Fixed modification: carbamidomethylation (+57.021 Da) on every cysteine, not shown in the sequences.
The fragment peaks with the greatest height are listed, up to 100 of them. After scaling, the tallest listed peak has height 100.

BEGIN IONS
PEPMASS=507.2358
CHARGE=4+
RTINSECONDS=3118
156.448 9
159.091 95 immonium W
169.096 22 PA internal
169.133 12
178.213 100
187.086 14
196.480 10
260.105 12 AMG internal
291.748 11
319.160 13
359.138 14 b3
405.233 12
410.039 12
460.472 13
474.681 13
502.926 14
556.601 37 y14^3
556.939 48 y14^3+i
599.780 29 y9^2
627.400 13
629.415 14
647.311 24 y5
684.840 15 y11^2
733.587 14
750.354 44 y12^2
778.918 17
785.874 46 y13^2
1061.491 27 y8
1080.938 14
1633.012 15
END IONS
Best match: DGWPAMGIHGDK(+114.04)SQQER
Probability correct: 90%
PTMs: a diglycine remnant of ubiquitin on K12
Elemental formula: C84H128N28O29S
Matched intensity: 56%
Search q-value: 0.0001
Protein: Probable ATP-dependent RNA helicase DDX5 (DDX5, P17844)
Protein positions: 364-380
Precursor neutral mass: 2024.914 Da
Residues whose order the peaks leave open: D1-W3, G7-I8, G10-K12, S13-R17

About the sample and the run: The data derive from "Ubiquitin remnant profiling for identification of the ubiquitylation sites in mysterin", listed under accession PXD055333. Material from Homo sapiens was analysed. Protein cleavage by trypsin. Recorded with HCD fragmentation (instrument: Orbitrap Fusion Lumos).